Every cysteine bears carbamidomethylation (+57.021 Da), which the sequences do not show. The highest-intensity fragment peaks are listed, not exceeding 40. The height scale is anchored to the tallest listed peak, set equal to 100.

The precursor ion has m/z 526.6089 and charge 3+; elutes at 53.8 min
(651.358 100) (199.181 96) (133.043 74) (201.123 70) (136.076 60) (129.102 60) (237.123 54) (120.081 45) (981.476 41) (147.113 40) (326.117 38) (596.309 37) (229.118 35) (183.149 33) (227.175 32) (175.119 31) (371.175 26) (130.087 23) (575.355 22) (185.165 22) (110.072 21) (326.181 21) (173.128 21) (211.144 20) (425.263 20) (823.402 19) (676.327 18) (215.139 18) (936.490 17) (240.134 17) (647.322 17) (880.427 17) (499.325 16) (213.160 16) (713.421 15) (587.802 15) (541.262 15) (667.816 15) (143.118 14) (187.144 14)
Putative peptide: LICPLTNDPEHIR, 99%
PTMs: only the fixed ones
Chemical formula: C68H112N20O21S
Calculated mass: 1576.8032 Da
Matched intensity: 45%
Backbone bonds with an ion: 7 of 12
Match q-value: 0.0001
Source protein: 26S proteasome regulatory subunit Rpn10 (GL50803_0015604, A0A644F6S9)
Position in protein: 59-71
Species: Giardia intestinalis
Order not fixed by the main ion series: P4-L5, N7-D8, P9-E10, H11-I12
Fragment ions:
- imm H, 110.072
- imm C(cam), 133.043
- y1, 175.119
- a2, 199.181
- b2, 227.175
- y5^2, 326.181
- int. ICP, 371.175
- y3, 425.263
- int. PLTND, 541.262
- y10-NH3^2, 587.802
- y10^2, 596.309
- y5, 651.358
- y11-NH3^2, 667.816
- y11^2, 676.327
- y7, 880.427
- y8, 981.476

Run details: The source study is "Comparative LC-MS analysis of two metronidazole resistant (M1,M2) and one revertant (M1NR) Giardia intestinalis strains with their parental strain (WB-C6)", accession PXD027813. The biological source of the sample is Giardia lamblia ATCC 50803. Recorded for this sample: material: trophozoite cells; medium: TYI-S-33; strain: WB-C6; genotype: parental, metronidazole sensitive. Digestion enzyme: trypsin. Fragmentation was carried out by HCD, with Q Exactive Plus as the instrument.